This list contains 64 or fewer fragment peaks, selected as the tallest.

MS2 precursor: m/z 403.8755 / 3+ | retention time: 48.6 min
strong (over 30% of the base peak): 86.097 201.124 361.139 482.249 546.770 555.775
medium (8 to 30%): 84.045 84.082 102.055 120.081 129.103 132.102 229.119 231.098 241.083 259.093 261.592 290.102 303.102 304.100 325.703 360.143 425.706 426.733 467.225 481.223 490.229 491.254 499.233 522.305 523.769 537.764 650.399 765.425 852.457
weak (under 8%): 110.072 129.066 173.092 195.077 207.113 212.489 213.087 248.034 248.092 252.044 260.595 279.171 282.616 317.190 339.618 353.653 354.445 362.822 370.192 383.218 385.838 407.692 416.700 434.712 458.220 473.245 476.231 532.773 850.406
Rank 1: VEESDKRSFL, firm
PTMs: none
Monoisotopic mass: 1208.6037 Da
Explained intensity: 61%
Bonds covered: 8 of 9
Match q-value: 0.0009
Protein match: ATP-dependent RNA helicase DDX3X (DDX3X, O00571)
Protein positions: 422-431
Observed mass: 1208.605 Da
Annotation: 546.770 -> y9-H2O++, 555.775 -> y9++, 482.249 -> y8-H2O++, 86.097 -> Imm-L/I, 201.124 -> a2+, 426.733 -> y7++, 852.457 -> y7+, 491.254 -> y8++, 650.399 -> y5+, 132.102 -> y1+, 231.098 -> int EE-CO, 325.703 -> y5++, 120.081 -> Imm-F, 102.055 -> Imm-E, 229.119 -> b2+, 522.305 -> y4+, 241.083 -> int EE-H2O, 84.045 -> Imm-E-H2O, 259.093 -> int EE, 84.082 -> Imm-K-NH3, 765.425 -> y6+, 383.218 -> y6++, 279.171 -> y2+, 317.190 -> y5-NH3++

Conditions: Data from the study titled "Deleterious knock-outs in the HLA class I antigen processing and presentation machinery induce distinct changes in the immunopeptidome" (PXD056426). The sample material stems from Homo sapiens. Sample details: strain: HAP1; material: cultured cells; extract: HLA class I immunopeptides (W6/32 immunoprecipitation). No digest: the peptides were measured without adding a protease. Measured on Q Exactive HF (HCD).